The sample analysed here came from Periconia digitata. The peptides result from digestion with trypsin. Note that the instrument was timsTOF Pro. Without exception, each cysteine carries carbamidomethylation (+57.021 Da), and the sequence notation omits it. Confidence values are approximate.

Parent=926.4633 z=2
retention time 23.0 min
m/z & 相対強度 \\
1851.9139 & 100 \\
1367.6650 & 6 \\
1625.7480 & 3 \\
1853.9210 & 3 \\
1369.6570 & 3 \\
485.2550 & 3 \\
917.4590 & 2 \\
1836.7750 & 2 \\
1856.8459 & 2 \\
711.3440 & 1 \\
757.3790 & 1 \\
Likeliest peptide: ILEEPEPGMVGHTSISR, probability 0.60
Peak identities: 1367.6650 y13 | 1625.7480 y15 | 485.2550 b4 | 711.3440 b6 | 917.4590 precursor-H2O²⁺